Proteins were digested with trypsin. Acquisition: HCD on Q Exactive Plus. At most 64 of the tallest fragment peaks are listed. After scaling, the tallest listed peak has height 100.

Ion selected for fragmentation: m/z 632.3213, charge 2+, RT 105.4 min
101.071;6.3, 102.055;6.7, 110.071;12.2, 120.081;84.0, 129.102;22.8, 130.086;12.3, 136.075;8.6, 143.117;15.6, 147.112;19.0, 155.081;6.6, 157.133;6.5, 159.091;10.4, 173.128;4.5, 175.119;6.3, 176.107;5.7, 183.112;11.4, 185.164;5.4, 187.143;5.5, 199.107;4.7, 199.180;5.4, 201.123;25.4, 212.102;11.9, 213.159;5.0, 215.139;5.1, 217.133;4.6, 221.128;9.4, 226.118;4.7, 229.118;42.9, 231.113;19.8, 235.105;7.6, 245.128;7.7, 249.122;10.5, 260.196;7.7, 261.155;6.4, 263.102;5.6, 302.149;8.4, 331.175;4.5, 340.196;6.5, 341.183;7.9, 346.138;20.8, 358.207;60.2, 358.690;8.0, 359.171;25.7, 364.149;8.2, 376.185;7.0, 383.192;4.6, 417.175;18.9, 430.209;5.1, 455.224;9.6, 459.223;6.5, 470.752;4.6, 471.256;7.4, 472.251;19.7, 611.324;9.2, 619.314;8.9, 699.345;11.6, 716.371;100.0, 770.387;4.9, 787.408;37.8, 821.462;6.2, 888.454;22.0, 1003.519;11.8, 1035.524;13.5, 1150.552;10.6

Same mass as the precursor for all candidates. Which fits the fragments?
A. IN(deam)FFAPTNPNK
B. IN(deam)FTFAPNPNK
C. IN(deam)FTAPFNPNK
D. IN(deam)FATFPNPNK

IN(deam)FTAPFNPNK, option C.

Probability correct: 99%
Explained peaks: 716.371 is y6, 120.081 is imm F, 358.207 is y3, 229.118 is b2, 787.408 is y7, 359.171 is PFN internal, 201.123 is a2, 129.102 is y1-18, 888.454 is y8, 346.138 is N(deam)FT-18 internal, 231.113 is FT-18 internal, 472.251 is y4, 147.112 is y1, 1035.524 is y9, 130.086 is y1-17, 212.102 is NP internal, 699.345 is y6-17, 1150.552 is y10, 249.122 is FT internal, 455.224 is y4-17, 221.128 is FT-28 internal, 619.314 is y5, 364.149 is N(deam)FT internal, 358.690 is y6^2+, 341.183 is y3-17, 245.128 is PF internal, 235.105 is N(deam)F-28 internal, 376.185 is b3, 340.196 is y3-18, 459.223 is b4-18, 261.155 is y2, 263.102 is N(deam)F internal, 430.209 is APFN internal, 770.387 is y7-17, 217.133 is PF-28 internal